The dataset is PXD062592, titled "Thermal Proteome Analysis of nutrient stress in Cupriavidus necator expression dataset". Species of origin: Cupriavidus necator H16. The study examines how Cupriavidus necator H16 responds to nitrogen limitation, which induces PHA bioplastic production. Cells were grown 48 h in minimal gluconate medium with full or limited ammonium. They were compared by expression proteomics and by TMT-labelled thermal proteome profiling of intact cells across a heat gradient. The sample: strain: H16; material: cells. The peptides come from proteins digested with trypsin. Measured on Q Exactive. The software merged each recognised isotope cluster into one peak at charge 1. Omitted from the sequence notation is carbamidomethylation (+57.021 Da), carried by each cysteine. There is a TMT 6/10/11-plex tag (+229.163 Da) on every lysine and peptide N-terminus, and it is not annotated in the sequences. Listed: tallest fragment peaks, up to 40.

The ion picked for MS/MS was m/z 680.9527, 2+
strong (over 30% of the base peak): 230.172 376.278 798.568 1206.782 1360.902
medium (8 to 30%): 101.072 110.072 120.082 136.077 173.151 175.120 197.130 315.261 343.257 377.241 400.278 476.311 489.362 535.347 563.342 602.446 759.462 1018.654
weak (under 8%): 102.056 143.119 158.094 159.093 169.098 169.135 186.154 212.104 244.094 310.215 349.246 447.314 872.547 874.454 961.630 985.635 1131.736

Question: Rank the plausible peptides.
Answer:
1) IGYPVLLK, probability 0.95

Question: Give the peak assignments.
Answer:
imm Y	136.08
PV-CO internal	169.14
PV internal	197.13
tag ion	230.17
PVL internal	310.22
a1	315.26
b1	343.26
y1	376.28
b2	400.28
y2	489.36
a3	535.35
b3	563.34
y3	602.45
b5	759.46
y5	798.57
b6	872.55
y6	961.63
b7	985.64
y7	1018.65
precursor	1360.90

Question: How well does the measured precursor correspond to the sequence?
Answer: m/z calculated: 680.9521. Resulting error: +0.9 ppm.